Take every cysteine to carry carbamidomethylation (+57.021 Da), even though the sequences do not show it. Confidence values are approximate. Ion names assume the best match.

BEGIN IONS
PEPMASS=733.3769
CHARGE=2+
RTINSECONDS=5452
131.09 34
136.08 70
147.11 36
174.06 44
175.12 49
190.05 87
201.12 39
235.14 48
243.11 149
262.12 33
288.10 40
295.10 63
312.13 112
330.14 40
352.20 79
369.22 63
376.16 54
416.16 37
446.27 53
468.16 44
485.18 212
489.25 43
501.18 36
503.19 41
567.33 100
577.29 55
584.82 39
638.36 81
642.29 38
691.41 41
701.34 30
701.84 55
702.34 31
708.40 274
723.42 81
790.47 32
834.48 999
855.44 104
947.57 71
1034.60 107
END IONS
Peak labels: 834.48 [y8]; 243.11 [int(NQ)]; 312.13 [int(NQS-H2O)]; 1034.60 [y10]; 567.33 [y5]; 190.05 [b1]; 638.36 [y6]; 352.20 [y3-NH3]; 947.57 [y9]; 369.22 [y3]; 175.12 [y1]; 330.14 [int(NQS)]; 201.12 [int(SI)]; 501.18 [b4-H2O]
Potential peptides:
1. [Acetyl]-M[Oxidation]NQSIPVAPTPPR | 99%
Mods: acetylation on the N-terminus and oxidation on M1 | Chemical formula: C63H104N18O20S | Calculated mass: 1464.7395 Da | Error: -0.2 ppm | Share of listed intensity explained: 55% | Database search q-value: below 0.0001 | Protein's organism: Homo sapiens | Observed mass: 1464.739 Da | Stretches of unproven order: N2-Q3, P6-V7, P9-T10

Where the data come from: The sample material stems from Homo sapiens. The sample: strain: OSU-CLL; material: cells; treatment: alkyne-tagged analog 19; time: 2 h; extract: click-chemistry biotin azide streptavidin pull-down, tryptic digest. The proteins had been digested by trypsin. Mass spectrometer: Orbitrap Fusion Lumos. Fragmentation method: HCD.